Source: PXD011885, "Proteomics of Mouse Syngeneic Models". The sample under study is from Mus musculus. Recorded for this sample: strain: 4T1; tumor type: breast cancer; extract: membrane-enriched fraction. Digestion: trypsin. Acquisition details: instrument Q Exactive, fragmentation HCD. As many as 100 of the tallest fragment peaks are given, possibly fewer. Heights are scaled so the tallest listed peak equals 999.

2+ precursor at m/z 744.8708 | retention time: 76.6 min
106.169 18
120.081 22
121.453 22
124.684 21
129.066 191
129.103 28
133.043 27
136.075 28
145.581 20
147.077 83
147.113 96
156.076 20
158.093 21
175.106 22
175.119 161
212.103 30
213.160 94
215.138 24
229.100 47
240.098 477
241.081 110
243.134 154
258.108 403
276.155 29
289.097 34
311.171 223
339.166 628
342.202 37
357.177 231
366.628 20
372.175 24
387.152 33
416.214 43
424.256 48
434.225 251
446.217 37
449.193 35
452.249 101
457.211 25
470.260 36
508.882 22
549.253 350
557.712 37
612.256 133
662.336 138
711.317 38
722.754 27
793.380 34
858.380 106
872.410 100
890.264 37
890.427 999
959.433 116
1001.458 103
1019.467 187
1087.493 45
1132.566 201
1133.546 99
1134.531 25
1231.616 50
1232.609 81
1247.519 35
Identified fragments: [(147.113, "y1 +K"), (276.155, "y2 +E"), (434.225, "y4 +GT"), (549.253, "y5 +N[Deamidated]"), (662.336, "y6 +L"), (793.380, "y7 +M"), (890.427, "y8 +P"), (1019.467, "y9 +E"), (1132.566, "y10 +L"), (1231.616, "y11 +V"), (258.108, "b2 +EQ"), (357.177, "b3 +V"), (470.260, "b4 +L"), (129.103, "y1-H2O"), (416.214, "y4-H2O"), (872.410, "y8-H2O"), (1001.458, "y9-H2O"), (240.098, "b2-H2O"), (241.081, "b2-NH3"), (339.166, "b3-H2O"), (452.249, "b4-H2O"), (213.160, "internal VL"), (215.138, "internal LE-CO"), (229.100, "internal PM"), (243.134, "internal LE"), (342.202, "internal VLE"), (457.211, "internal PMLN[Deamidated]")]
Interpretation: EQVLEPMLN[Deamidated]GTEK
Match confidence: firm, 99%
Chemical formula: C63H105N15O24S; Error: +6.2 ppm; From protein: DNA topoisomerase 2-alpha (Top2a, Q01320); Residues: 936-948; Measured neutral mass: 1487.727 Da; Residues whose order the peaks leave open: E1-Q2, G10-T11